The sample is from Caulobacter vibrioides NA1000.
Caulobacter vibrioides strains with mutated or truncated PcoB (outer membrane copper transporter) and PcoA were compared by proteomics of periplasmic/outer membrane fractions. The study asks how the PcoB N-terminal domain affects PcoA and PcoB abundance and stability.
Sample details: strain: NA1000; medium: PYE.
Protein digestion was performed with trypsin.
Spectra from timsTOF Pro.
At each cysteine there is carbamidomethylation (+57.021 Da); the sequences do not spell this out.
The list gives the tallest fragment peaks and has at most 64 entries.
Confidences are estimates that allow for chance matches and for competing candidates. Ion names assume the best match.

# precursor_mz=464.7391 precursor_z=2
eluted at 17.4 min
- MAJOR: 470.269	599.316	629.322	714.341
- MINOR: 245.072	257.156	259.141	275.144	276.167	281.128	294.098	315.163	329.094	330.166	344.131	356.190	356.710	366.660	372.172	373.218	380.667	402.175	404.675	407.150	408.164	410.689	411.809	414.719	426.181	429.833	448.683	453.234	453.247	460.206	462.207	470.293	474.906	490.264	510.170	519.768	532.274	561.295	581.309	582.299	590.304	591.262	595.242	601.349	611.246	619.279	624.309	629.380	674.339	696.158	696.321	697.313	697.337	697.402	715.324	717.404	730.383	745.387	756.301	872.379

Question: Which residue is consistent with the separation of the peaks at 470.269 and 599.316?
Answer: Measured gap 129.047 versus residue mass 129.043: a match to glutamate (E).

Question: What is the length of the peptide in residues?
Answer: The peptide has 8 residues.

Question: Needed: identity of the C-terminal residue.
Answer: Arginine, i.e. R.

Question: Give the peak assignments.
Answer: y2 276.167, y3 373.218, y4 470.269, y5 599.316, y6 714.341, b3 330.166, y2-NH3 259.141, y3-NH3 356.190, y4-NH3 453.247, y5-H2O 581.309, y6-NH3 697.313

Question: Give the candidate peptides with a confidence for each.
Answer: TLDEPPTR [very strong]

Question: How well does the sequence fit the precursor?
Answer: Calculation gives m/z 464.7404, hence an error of -2.7 ppm.

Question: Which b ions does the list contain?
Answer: b3.

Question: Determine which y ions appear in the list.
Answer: y2, y3, y4, y5 and y6.

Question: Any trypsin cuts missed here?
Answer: Count: 0.